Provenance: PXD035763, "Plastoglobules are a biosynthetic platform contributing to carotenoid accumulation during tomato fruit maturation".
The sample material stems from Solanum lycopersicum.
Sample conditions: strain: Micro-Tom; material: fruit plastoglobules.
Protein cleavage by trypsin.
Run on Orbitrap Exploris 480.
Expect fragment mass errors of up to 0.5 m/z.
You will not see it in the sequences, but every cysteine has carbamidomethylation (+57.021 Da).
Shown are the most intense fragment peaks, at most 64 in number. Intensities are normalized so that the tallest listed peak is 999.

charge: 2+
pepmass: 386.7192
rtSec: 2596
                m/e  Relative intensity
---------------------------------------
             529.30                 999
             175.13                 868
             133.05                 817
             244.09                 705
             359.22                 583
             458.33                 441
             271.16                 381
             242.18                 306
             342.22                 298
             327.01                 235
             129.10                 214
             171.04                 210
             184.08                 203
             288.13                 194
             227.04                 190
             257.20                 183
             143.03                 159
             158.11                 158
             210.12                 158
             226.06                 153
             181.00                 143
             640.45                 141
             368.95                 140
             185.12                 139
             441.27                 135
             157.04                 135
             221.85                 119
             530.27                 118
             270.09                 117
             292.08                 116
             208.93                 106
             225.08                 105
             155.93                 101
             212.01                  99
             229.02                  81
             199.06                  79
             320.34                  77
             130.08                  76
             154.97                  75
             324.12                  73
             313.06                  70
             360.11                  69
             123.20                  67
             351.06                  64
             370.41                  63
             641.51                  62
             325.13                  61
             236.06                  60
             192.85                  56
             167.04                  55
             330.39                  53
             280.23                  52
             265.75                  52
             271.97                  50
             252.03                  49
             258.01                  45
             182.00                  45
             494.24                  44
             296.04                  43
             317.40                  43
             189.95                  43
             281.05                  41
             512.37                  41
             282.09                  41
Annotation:
  529.30 y5+
  175.13 y1+
  244.09 b2+
  359.22 y3+
  458.33 y4+
  271.16 y2-NH3+
  342.22 y3-NH3+
  288.13 y2+
  227.04 b2-NH3+
  158.11 y1-NH3+
  226.06 b2-H2O+
  441.27 y4-NH3+
  157.04 y1-H2O+
  530.27 y5+ M+1
  270.09 y2-H2O+
  360.11 y3+ M+1
  512.37 y5-NH3+
Top candidate: DQAVALR
Confidence: 99%
Other possibilities: nothing close
Modified residues: none
Calculated mass: 771.4239 Da
Intensity explained: 51%
Order not shown by the fragments: D1-Q2